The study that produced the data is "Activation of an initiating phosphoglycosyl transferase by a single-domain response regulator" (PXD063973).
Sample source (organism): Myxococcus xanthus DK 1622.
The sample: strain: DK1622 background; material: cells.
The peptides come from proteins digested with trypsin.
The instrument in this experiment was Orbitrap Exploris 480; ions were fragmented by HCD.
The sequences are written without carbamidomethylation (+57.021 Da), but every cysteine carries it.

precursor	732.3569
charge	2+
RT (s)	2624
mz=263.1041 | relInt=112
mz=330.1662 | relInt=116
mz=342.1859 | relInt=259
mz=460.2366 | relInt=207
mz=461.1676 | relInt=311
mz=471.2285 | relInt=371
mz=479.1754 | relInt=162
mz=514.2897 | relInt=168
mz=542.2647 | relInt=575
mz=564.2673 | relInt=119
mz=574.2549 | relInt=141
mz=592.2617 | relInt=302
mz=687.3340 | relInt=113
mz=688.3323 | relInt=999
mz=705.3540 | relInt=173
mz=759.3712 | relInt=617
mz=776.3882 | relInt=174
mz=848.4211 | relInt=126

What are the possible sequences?
DFSELLAPMLEAQ
Certainty: very strong

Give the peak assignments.
263.1041 → b2
330.1662 → SEL internal
342.1859 → PML internal
460.2366 → y4
461.1676 → b4-18
471.2285 → PMLE internal
479.1754 → b4
542.2647 → PMLEA internal
564.2673 → a5
574.2549 → b5-18
592.2617 → b5
687.3340 → b6-18
688.3323 → y6
705.3540 → b6
759.3712 → y7
776.3882 → b7

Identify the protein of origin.
histidine kinase (MXAN_0612, Q1DEP3), residues 272 to 284.

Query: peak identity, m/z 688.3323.
The annotation at m/z 688.3323 is y6, which stands for the last 6 residues (PMLEAQ), charge 1+.

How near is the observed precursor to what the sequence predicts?
The computed m/z is 732.3580; the error is therefore -1.5 ppm.